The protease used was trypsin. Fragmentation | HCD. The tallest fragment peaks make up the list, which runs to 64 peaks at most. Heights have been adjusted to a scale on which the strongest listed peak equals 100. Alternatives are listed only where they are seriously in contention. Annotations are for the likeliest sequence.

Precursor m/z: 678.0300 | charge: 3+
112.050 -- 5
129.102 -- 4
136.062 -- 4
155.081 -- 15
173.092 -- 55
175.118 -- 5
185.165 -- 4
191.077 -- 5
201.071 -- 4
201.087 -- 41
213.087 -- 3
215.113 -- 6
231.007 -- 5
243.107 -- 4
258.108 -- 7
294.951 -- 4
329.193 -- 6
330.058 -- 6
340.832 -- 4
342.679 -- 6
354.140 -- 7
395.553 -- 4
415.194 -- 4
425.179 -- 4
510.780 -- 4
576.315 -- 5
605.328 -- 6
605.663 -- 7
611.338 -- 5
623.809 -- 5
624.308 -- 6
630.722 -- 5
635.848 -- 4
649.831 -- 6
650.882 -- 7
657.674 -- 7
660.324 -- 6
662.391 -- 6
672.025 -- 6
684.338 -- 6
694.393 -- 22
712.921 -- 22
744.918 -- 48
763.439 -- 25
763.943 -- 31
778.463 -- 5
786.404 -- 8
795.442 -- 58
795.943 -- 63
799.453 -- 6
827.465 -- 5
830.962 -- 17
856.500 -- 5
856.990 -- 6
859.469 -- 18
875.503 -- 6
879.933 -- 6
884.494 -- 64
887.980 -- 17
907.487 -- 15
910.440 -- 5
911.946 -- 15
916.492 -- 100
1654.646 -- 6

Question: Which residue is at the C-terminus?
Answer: Arginine (R)

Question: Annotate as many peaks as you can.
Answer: {"int. PG": 155.081, "a2": 173.092, "y1": 175.118, "b2": 201.087, "y2-NH3": 215.113, "int. GGGA": 243.107, "b3": 258.108, "y3": 329.193, "b5-H2O": 354.140, "b6-H2O": 425.179, "y11^2+": 650.882, "y12-CH4SO^2+": 662.391, "precursor-H2O^3+": 672.025, "y12^2+": 694.393, "y13-CH4SO^2+": 712.921, "y13^2+": 744.918, "y14-CH4SO^2+": 763.439, "y14-CH4SO^2+ isotope": 763.943, "y14^2+": 795.442, "y14^2+ isotope": 795.943, "y15^2+": 830.962, "y16^2+": 859.469, "y18-CH4SO^2+": 884.494, "y17^2+": 887.980, "y18-H2O^2+": 907.487, "y18^2+": 916.492}

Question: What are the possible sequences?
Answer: AEGGGATTSTQVM[+15.9949]VIKRPGR [good, 90%]

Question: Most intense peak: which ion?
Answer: The m/z 916.492 peak is y18^2+, meaning the last 18 residues (GGGATTSTQVMVIKRPGR), charge 2+.

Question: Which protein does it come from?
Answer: Methyl-CpG-binding protein 2 (MECP2, P51608), residues 234 to 253.

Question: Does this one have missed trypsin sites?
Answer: 1; cleavage was missed after K16.